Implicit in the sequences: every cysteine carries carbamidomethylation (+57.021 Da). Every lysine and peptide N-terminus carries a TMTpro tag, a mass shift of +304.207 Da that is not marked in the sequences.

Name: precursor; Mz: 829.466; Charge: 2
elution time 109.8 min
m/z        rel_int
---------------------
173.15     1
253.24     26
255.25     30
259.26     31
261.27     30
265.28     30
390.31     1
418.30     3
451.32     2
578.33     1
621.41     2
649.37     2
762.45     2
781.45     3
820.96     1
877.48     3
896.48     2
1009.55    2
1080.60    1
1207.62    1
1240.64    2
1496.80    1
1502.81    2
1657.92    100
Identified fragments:
y1	451.32
y4	781.45
y5	896.48
y7	1080.60
y8	1240.64
b1	418.30
b2	578.33
b3	649.37
b4	762.45
b5	877.48
b8	1207.62
a1	390.31
prec	1657.92
Sequences that fit: {"ICALDCGLK": "90%"}
Mods: only the fixed ones
Theoretical neutral mass: 1656.9188 Da
Matched intensity: 44%
Bond coverage: 6 of 8
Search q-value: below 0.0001
Measured neutral mass: 1656.917 Da

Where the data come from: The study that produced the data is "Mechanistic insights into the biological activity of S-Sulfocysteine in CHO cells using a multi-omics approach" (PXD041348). The sample was prepared from Cricetulus griseus. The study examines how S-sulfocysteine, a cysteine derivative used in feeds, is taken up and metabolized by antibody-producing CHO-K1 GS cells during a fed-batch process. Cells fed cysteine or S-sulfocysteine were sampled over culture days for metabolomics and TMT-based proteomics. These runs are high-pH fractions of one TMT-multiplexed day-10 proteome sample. Cleavage enzyme: trypsin. The peptides were measured on timsTOF Pro.